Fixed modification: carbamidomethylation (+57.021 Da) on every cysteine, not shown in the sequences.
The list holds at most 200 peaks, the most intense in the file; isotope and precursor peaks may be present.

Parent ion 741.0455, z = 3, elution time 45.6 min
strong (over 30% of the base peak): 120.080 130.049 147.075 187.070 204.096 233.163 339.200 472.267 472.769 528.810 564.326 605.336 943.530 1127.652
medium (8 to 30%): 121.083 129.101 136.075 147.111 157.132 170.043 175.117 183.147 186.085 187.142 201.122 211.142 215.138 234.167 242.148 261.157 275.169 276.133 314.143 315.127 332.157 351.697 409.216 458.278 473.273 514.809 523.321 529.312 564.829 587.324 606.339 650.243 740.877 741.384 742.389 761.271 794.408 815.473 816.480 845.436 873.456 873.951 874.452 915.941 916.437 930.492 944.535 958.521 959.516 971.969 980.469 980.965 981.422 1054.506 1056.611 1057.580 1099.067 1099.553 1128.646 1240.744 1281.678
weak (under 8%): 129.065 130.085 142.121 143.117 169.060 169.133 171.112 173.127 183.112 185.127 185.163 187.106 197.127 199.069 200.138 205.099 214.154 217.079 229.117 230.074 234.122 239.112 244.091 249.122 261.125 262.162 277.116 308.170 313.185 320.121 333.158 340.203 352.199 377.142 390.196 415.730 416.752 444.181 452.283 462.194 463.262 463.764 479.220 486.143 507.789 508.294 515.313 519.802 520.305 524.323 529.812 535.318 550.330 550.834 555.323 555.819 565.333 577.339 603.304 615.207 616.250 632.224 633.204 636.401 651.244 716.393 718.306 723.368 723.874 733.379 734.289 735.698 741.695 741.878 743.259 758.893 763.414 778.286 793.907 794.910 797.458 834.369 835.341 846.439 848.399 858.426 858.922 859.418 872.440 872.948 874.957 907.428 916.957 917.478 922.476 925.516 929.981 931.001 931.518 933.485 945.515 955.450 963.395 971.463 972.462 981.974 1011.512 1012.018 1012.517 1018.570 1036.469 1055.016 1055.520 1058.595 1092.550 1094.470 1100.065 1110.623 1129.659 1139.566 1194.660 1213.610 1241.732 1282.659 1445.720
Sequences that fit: {"LGHTPVPIQLAIGSEDNFQGQ": "confident, 99%"}
Mods: none
Chemical formula: C98H153N27O32
Explained intensity: 54%
Bond coverage: 15 of 20
Cleavage: one end was not made by the enzyme
Fragment annotation: 120.080 [Imm-F] | 204.096 [y2] | 472.267 [b9^2] | 528.810 [b10^2] | 605.336 [b6] | 147.075 [y1] | 943.530 [b9] | 187.070 [y2-NH3] | 339.200 [internal PIQ] | 472.769 [b9^2 isotope] | 130.049 [y1-NH3] | 1127.652 [b11] | 564.326 [b11^2] | 351.697 [b7^2] | 529.312 [b10^2 isotope] | 944.535 [b9 isotope] | 409.216 [b4] | 564.829 [b11^2 isotope] | 1128.646 [b11 isotope] | 183.147 [internal PI-CO] | 815.473 [b8] | 587.324 [b6-H2O] | 332.157 [y3] | 1056.611 [b10] | 315.127 [y3-NH3] | 523.321 [internal PIQLA] | 1240.744 [b12] | 816.480 [b8 isotope] | 211.142 [internal PI] | 314.143 [y3-H2O] | 186.085 [y2-H2O] | 276.133 [internal FQ] | 242.148 [internal IQ] | 157.132 [internal LA-CO] | 1054.506 [y20^2] | 473.273 [b9^2 2nd isotope] | 606.339 [b6 isotope] | 121.083 [Imm-F isotope] | 452.283 [internal PIQL] | 529.812 [b10^2 2nd isotope] | 230.074 [internal DN] | 185.127 [internal LA] | 205.099 [y2 isotope] | 352.199 [b7^2 isotope] | 197.127 [internal PV] | 333.158 [y3 isotope] | 1055.520 [y20^2 2nd isotope] | 463.764 [b9-H2O^2 isotope] | 169.133 [internal PV-CO] | 1094.470 [y10] | 377.142 [internal DNF] | 463.262 [b9-H2O^2] | 797.458 [b8-H2O] | 565.333 [b11^2 2nd isotope] | 1055.016 [y20^2 isotope] | 462.194 [y4-NH3] | 479.220 [y4] | 520.305 [b10-H2O^2 isotope] | 143.117 [a2] | 308.170 [b3] | 555.323 [b11-H2O^2] | 217.079 [internal SE] | 313.185 [internal QLA] | 129.065 [y1-H2O] | 524.323 [internal PIQLA isotope] | 519.802 [b10-H2O^2] | 171.112 [b2] | 239.112 [internal HT] | 214.154 [internal IQ-CO] | 636.401 [internal PIQLAI] | 577.339 [a6] | 1129.659 [b11 2nd isotope] | 340.203 [internal PIQ isotope] | 1110.623 [b11-NH3] | 535.318 [internal PVPIQ] | 199.069 [internal SE-H2O] | 925.516 [b9-H2O]

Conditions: The protease here was trypsin. Measured on Orbitrap Exploris 480 (HCD).